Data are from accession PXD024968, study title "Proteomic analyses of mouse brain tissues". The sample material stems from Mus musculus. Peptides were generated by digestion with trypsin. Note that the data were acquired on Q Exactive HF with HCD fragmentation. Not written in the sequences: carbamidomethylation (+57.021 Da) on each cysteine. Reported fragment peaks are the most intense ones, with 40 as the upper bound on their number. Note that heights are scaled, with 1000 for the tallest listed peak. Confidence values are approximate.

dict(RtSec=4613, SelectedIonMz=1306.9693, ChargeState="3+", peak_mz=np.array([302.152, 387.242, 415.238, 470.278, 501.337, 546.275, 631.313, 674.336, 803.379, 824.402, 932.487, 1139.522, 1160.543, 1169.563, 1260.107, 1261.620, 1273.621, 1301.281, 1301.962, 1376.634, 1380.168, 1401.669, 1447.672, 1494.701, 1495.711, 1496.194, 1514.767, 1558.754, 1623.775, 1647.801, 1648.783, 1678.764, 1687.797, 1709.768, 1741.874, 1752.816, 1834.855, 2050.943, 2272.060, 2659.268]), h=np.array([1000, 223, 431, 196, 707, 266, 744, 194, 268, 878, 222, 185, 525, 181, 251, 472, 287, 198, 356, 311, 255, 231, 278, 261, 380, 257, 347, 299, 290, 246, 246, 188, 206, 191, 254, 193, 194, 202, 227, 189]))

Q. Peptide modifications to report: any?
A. Nope.

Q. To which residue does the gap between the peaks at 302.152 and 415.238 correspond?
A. Subtraction gives 113.086, which matches the residue mass of leucine or isoleucine (L/I) (113.084).

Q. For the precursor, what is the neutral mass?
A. 3917.886 Da = 3 × (m/z − 1.00728).

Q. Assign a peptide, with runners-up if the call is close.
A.
- MVALMQEKNDLQLQVQSEADSLADAEERCDQLIK (confident, 99%)

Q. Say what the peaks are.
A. 302.152 = b3, 387.242 = a4, 415.238 = b4, 501.337 = y4, 546.275 = b5, 631.313 = y10 2+, 674.336 = b6, 803.379 = b7, 824.402 = y14 2+, 932.487 = y7, 1160.543 = b10, 1261.620 = y10, 1273.621 = b11, 1301.281 = prec-NH3 3+, 1376.634 = y11, 1380.168 = y24 2+, 1401.669 = b12, 1447.672 = y12, 1494.701 = y26 2+, 1514.767 = b13, 1558.754 = y27 2+, 1647.801 = y14, 1678.764 = y29-NH3 2+, 1709.768 = b30 2+, 1741.874 = b15, 1752.816 = y30 2+, 2272.060 = b20

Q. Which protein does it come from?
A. Myosin-1 (Myh1, Q5SX40), residues 884 to 917.